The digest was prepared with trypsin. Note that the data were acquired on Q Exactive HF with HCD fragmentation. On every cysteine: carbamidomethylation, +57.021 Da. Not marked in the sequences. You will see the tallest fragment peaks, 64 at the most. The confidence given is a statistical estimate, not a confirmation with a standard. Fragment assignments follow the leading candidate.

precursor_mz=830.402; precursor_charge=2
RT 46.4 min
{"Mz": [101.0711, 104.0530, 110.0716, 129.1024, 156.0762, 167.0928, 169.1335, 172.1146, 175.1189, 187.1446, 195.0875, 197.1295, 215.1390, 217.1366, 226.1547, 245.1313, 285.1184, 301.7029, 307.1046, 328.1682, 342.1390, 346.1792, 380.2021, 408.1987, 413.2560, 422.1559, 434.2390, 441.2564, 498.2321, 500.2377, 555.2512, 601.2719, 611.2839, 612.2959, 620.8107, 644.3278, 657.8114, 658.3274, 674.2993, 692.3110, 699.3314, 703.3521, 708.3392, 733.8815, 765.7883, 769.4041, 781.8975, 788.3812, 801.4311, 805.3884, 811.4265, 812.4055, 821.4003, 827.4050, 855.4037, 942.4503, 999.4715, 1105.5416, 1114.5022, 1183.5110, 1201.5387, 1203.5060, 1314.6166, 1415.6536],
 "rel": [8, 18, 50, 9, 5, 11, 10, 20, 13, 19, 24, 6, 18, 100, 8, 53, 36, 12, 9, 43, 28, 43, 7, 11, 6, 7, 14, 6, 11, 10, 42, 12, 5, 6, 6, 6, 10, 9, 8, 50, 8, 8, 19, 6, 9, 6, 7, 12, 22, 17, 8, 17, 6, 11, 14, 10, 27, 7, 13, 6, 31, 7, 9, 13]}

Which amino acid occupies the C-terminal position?
Glutamate, i.e. E.

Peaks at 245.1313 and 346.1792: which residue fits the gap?
The match is threonine (T): gap 101.0479, residue mass 101.0477.

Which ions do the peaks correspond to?
a2 = 217.1366; b2 = 245.1313; y7 = 692.3110; immonium H = 110.0716; b3-H2O = 328.1682; b3 = 346.1792; y6 = 555.2512; y2 = 285.1184; y12 = 1201.5387; y3 = 342.1390; y10 = 999.4715; internal GH = 195.0875; internal LT-CO = 187.1446; y14^2+ = 708.3392; internal LT = 215.1390; immonium M = 104.0530; y8 = 805.3884; b8 = 855.4037; y14 = 1415.6536; y11 = 1114.5022; y12^2+ = 601.2719; y5 = 498.2321; a8 = 827.4050; internal GH-CO = 167.0928; y10^2+ = 500.2377; y9 = 942.4503; y13^2+ = 657.8114; y13 = 1314.6166; y7-H2O = 674.2993; y14-H2O^2+ = 699.3314; b10 = 1105.5416; b4-H2O = 441.2564; internal LT-H2O = 197.1295; parent-H2O^2+ = 821.4003; y12-H2O = 1183.5110

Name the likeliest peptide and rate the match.
MLTLSDGHLHGGVGHE
How sure: almost certain

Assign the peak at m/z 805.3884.
Identity of m/z 805.3884: y8 - the last 8 residues (LHGGVGHE), charge 1+.